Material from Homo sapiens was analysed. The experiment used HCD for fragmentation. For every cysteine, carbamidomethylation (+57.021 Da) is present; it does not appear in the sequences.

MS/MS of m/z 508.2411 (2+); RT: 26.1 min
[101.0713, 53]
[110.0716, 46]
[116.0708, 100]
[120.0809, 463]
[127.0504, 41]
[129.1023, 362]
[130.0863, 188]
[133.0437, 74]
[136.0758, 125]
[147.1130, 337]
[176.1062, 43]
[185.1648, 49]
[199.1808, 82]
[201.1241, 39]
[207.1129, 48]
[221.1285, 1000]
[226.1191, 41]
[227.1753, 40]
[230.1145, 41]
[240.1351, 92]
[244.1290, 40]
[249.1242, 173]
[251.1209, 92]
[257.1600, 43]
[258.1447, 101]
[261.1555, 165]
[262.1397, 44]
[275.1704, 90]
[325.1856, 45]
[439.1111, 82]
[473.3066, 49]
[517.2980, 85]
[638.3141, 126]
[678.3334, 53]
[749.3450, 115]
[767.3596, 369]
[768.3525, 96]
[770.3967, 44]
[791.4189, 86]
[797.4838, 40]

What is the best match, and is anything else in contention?
FTEYDVNK 90%; TFEESFQK 10%

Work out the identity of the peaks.
147.1130 y1, 261.1555 y2, 638.3141 y5, 767.3596 y6, 249.1242 b2, 129.1023 y1-H2O, 130.0863 y1-NH3, 244.1290 y2-NH3, 749.3450 y6-H2O, 221.1285 a2, 120.0809 imm. F, 136.0758 imm. Y

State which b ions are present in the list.
b2.

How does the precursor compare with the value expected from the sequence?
+1.8 ppm, based on a calculated m/z of 508.2402.